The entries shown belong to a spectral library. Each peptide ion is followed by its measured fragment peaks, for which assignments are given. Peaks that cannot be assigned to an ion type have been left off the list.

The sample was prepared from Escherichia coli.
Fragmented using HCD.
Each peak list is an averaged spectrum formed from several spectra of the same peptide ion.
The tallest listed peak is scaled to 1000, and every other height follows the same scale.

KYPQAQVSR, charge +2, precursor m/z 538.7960
```
84.045 <65> immonium Q-NH3
84.081 <1000> immonium K-NH3
101.071 <70> immonium Q
101.107 <84> a1+
112.087 <49> immonium R-NH3
136.076 <199> immonium Y
158.092 <50> y1-NH3+
175.119 <214> y1+
198.124 <73> internal-PQ-CO
226.118 <261> internal-PQ
245.124 <42> y2-NH3+
262.150 <54> y2+
274.154 <114> b2-H2O+
275.138 <44> b2-NH3+
292.165 <87> b2+
297.155 <107> internal-PQA
335.684 <44> y6-H2O++
384.703 <106> y7-NH3++
393.216 <474> y7++
425.214 <78> internal-PQAQ
474.748 <44> y8++
489.277 <70> y4+
560.314 <333> y5+
671.345 <72> y6-NH3+
688.372 <170> y6+
768.399 <39> y7-NH3+
785.425 <734> y7+
948.485 <53> y8+
```
Confidence in the match: secure

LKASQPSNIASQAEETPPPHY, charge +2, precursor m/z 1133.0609
```
235.121 <58> internal-PH
242.188 <67> b2+
319.142 <69> y2+
416.195 <145> y3+
429.226 <67> internal-PPPH
511.292 <79> b5-NH3+
513.249 <326> y4+
528.318 <172> b5+
610.302 <1000> y5+
711.350 <93> y6+
869.412 <57> y16++
939.528 <84> b9+
969.437 <56> y8+
1010.563 <71> b10+
1040.475 <72> y9+
1042.527 <62> b20++
1124.062 <118> prec-H2O++
1124.562 <184> prec-NH3++
1255.570 <114> y11+
1326.605 <173> y12+
1439.686 <57> y13+
1637.815 <82> b16-H2O+
1638.817 <97> b16-NH3+
1655.833 <252> b16+
1737.823 <430> y16+
```
Confidence in the match: secure